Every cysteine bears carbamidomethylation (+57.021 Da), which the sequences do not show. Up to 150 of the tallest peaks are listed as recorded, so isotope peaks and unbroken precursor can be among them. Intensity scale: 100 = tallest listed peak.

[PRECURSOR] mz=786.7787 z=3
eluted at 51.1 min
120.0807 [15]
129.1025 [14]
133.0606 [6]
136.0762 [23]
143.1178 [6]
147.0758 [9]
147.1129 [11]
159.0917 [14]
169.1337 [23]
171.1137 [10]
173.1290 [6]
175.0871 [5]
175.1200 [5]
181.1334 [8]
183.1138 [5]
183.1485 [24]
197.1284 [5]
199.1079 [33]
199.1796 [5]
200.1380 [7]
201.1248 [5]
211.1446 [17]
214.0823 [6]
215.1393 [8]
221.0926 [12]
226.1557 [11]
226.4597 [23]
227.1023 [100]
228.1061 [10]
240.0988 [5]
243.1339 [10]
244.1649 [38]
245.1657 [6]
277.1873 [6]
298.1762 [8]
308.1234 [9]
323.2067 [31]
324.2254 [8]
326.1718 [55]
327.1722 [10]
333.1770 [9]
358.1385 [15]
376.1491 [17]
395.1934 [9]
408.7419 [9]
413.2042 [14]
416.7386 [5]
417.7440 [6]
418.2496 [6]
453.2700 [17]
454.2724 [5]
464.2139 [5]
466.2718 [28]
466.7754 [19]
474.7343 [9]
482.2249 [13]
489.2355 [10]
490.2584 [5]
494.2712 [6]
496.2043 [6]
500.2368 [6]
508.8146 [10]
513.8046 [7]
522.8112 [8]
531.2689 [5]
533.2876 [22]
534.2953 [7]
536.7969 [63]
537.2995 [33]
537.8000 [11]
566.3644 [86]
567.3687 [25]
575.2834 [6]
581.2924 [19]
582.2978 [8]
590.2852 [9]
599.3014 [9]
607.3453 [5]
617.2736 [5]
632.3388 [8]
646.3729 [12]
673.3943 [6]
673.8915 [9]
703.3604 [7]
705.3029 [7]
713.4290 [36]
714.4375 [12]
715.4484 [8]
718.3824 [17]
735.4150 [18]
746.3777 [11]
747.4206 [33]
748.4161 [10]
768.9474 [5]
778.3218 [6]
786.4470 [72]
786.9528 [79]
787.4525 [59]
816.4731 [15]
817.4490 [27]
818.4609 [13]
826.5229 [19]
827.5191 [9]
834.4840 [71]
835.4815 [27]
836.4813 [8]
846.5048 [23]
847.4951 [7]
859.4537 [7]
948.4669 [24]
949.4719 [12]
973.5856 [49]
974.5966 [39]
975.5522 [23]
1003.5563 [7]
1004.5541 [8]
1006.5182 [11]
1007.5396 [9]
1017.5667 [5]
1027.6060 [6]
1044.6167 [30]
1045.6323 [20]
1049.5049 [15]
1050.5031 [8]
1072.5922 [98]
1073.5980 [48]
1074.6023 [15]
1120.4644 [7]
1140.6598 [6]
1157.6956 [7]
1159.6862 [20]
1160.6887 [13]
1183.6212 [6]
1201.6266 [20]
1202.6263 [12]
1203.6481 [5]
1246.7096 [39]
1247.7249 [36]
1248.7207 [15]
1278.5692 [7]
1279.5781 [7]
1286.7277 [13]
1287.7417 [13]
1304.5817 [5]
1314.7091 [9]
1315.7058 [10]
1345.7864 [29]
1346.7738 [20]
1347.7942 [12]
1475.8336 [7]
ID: QVLSHGLVPIIEPEVTISIADK
Assignment confidence: 0.99
Alternative assignments: -
Chemical formula: C107H180N26O33
Precursor error: -2.7 ppm
Intensity explained: 37%
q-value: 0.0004
Observed mass: 2357.314 Da
Order not shown by the fragments: Q1-L7, S18-I19, A20-D21
Peak annotations: 129.10 = y1-H2O, 147.11 = y1, 200.14 = a2, 323.21 = b3-H2O, 324.23 = internal PII, 326.17 = internal PEV, 327.17 = internal PEV 13C, 333.18 = y3, 408.74 = b8-H2O^2, 417.74 = b8^2, 453.27 = internal PIIE, 454.27 = internal PIIE 13C, 466.27 = b9^2, 466.78 = b9^2 13C, 513.80 = b10-H2O^2, 522.81 = b10^2, 533.29 = y5, 534.30 = y5 13C, 536.80 = y10^2, 537.30 = y10^2 13C, 537.80 = y10^2 13C2, 646.37 = y6, 718.38 = b7-NH3, 735.42 = b7, 747.42 = y7, 816.47 = b8-H2O, 817.45 = b8-NH3, 834.48 = b8, 835.48 = b8 13C, 836.48 = b8 13C2, 846.50 = y8, 975.55 = y9, 1027.61 = b10-NH3, 1044.62 = b10, 1072.59 = y10, 1073.60 = y10 13C, 1074.60 = y10 13C2, 1140.66 = b11-NH3, 1157.70 = b11, 1183.62 = y11-H2O, 1201.63 = y11, 1202.63 = y11 13C, 1286.73 = b12, 1287.74 = b12 13C, 1314.71 = y12, 1315.71 = y12 13C

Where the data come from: Conditions of this sample: organism: Mycobacterium smegmatis; material: cell lysate immunoprecipitate; treatment: anti-FLAG pull-down; time: 12 h growth. Digestion protease: trypsin. The instrument in this experiment was orbitrap; ions were fragmented by HCD.